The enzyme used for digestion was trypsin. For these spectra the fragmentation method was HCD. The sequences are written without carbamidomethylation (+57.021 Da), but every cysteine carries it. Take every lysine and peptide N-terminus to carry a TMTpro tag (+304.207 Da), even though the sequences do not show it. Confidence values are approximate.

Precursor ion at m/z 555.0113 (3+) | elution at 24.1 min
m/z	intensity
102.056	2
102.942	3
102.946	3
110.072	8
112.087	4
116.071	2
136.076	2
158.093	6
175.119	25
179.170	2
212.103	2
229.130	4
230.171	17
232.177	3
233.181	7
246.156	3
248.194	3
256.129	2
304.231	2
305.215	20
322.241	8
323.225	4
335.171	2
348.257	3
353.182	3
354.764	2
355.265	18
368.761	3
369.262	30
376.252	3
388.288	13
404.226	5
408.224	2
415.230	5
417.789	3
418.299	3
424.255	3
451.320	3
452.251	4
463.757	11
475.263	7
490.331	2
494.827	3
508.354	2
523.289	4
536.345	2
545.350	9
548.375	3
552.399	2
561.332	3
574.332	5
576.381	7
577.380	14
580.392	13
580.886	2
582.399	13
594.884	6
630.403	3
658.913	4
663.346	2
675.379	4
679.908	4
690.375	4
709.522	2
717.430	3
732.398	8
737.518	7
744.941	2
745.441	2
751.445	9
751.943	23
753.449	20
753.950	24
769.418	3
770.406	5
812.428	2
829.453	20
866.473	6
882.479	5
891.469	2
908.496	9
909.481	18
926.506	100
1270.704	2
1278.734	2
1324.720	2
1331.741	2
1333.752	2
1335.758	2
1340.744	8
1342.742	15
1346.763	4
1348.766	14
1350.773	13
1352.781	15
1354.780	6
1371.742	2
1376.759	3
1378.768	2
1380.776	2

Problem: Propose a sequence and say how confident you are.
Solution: {"KPPGTVAGTAR": 0.99}

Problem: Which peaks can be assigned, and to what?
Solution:
  112.087 R-NH3 immonium
  158.093 y1-NH3
  175.119 y1
  229.130 y2-NH3
  246.156 y2
  256.129 internal PGT
  305.215 whole tag
  353.182 internal PPGT
  369.262 b1++
  404.226 y4
  415.230 y9++
  417.789 b2++
  452.251 internal PPGTV
  463.757 y10++
  475.263 y5
  494.827 b4++
  523.289 internal PPGTVA
  536.345 b5-H2O++
  545.350 b5++
  574.332 y6
  594.884 b6++
  630.403 b7++
  658.913 b8++
  675.379 y7
  709.522 a1
  732.398 y8
  737.518 b1
  812.428 y9-NH3
  829.453 y9
  908.496 y10-H2O
  909.481 y10-NH3
  926.506 y10